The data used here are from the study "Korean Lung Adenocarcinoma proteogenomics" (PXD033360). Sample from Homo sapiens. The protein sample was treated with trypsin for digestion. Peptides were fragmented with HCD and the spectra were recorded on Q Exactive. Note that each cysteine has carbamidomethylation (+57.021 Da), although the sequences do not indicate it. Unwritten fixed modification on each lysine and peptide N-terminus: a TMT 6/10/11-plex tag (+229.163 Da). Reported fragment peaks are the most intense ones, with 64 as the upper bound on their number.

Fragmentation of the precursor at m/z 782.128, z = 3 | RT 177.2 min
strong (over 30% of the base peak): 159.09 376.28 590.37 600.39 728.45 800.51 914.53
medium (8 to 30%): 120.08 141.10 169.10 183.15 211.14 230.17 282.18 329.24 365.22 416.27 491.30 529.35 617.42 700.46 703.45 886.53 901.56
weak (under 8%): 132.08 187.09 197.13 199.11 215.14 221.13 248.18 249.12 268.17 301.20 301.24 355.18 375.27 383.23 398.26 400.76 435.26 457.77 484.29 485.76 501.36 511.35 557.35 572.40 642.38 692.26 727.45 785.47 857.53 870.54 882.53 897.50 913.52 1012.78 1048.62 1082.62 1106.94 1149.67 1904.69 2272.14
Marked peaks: 728.45 b5, 800.51 y5, 376.28 y1, 914.53 b6, 159.09 Imm-W, 600.39 b4, 590.37 y3, 230.17 whole tag, 491.30 y2, 529.35 b3, 169.10 internal PA, 416.27 b2, 886.53 a6, 183.15 internal PL-CO, 700.46 a5, 901.56 y6, 329.24 b1, 703.45 y4, 211.14 internal PL, 120.08 Imm-F, 141.10 internal PA-CO, 282.18 internal PAL, 1082.62 b8, 221.13 internal TF-CO, 355.18 internal WPA, 249.12 internal TF, 1048.62 y7, 400.76 y5++, 1149.67 y8, 501.36 a3, 383.23 internal PALT, 301.24 a1, 511.35 b3-H2O, 199.11 internal TP, 572.40 a4, 897.50 b6-NH3, 197.13 internal LT-H2O, 398.26 b2-H2O, 215.14 internal LT
Best hit: VSIAQWPALTFTPLVDK [high]
Formula: C106[13C]8H180N22[15N]2O28 | Intensity explained: 89% | Bonds covered: 15 of 16 | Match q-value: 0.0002 | Protein: Lysine-specific demethylase 3B (KDM3B, Q7LBC6) | Residues: 112-128